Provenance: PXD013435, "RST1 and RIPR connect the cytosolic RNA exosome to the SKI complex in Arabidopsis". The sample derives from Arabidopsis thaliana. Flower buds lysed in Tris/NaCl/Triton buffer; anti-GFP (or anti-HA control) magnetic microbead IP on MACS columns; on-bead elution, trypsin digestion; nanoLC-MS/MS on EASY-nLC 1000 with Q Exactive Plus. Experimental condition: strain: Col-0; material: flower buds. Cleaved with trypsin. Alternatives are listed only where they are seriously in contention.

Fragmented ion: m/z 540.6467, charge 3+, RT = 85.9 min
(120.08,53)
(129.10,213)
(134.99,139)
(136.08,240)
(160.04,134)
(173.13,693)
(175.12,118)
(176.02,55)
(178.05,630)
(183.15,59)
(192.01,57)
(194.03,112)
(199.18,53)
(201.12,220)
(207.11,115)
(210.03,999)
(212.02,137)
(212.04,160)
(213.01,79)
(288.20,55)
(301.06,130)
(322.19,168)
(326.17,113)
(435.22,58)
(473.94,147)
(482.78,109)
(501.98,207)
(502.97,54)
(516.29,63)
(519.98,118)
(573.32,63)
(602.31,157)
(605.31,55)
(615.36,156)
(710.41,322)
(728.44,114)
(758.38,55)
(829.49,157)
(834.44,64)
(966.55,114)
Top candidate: SLPLDKHTLVNNLR [99%]
Mods: none | Mass error: +1.7 ppm | Explained intensity: 34% | Observed mass: 1618.918 Da | Residues whose order the peaks leave open: S1-L2, P3-K6
Peak assignments: 173.13 a2 | 175.12 y1 | 201.12 b2 | 288.20 y2 | 326.17 int(PLD) | 473.94 y12^3 | 516.29 y4 | 615.36 y5 | 710.41 y12^2 | 728.44 y6 | 829.49 y7 | 966.55 y8